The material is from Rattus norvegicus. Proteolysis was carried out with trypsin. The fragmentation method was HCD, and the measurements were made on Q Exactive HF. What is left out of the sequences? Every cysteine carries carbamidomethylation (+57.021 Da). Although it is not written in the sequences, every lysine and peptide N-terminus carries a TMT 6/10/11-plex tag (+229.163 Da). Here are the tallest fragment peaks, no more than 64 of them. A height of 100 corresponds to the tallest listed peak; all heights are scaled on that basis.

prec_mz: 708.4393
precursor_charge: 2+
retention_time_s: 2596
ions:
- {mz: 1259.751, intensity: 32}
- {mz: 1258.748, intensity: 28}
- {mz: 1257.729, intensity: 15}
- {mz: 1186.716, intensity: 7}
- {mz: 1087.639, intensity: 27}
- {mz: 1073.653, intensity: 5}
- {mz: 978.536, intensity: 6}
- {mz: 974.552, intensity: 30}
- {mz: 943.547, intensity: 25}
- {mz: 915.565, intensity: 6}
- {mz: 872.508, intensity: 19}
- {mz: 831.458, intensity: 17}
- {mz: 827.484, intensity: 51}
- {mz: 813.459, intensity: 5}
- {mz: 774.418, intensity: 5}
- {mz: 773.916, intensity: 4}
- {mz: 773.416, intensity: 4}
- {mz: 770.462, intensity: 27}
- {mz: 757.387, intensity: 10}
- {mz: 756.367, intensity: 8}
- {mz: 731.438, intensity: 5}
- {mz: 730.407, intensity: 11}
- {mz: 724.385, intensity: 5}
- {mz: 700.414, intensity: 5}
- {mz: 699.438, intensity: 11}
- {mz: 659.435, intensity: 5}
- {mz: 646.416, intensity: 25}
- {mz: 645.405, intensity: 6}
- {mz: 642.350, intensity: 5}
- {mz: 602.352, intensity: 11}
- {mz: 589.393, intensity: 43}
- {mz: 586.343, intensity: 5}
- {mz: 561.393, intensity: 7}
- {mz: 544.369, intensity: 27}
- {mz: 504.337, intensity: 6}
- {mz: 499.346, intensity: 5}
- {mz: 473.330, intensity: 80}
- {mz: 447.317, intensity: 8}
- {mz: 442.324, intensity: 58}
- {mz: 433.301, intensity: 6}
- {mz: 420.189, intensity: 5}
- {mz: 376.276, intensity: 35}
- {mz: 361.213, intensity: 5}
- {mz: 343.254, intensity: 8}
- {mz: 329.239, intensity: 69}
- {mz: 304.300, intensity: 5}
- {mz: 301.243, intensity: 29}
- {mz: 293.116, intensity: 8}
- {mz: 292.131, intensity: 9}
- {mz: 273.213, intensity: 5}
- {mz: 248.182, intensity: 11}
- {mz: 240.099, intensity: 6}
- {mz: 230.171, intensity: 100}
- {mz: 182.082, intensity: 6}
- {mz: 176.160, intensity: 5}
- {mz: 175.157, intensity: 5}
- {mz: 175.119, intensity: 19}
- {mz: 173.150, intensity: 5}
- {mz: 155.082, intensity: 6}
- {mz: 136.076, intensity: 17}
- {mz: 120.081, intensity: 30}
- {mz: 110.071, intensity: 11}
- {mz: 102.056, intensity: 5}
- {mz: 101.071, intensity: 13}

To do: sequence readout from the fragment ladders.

The 2+ precursor ion, m/z 708.4393, has neutral mass 1414.864 Da.

y-ion series, C-terminus onward, starting at 19.018 (water plus a proton):
y1 376.276: +357.258 = K(+229.16)
y2 473.330: +97.054 = P
y3 544.369: +71.039 = A
y5 770.462: +226.093 = a gap that could be E + P
y6 827.484: +57.022 = G
y7 974.552: +147.068 = F
y8 1087.639: +113.087 = L/I
Intact peptide (MH+) less the final y ion: 328.23 = V with the terminal +229.16

b series (read from the N-terminus; start 1.007, a proton):
b1 329.239: +328.232 = V with the terminal +229.16
b2 442.324: +113.085 = L/I
b3 589.393: +147.069 = F
b4 646.416: +57.023 = G
b6 872.508: +226.092 = a gap that could be E + P
b7 943.547: +71.039 = A
How far from the last b ion to MH+ minus water? 454.31 = a gap that could be K(+229.16) + P

Combined: VLFG{226.092}APK. These steps give only the mass of each gap. L is written for L/I.

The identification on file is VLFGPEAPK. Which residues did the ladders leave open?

226.092 Da is PE, whose residues add up to 226.095.
Calculated mass 1414.859 Da; observed 1414.864 Da.

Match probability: 99%
What each peak is: 102.056 E immonium, 120.081 F immonium, 155.082 GP internal, 230.171 cleaved tag, 301.243 a1, 329.239 b1, 376.276 y1, 442.324 b2, 473.330 y2, 544.369 y3, 561.393 a3, 589.393 b3, 646.416 b4, 699.438 p-H2O++, 770.462 y5, 827.484 y6, 872.508 b6, 943.547 b7, 974.552 y7, 1087.639 y8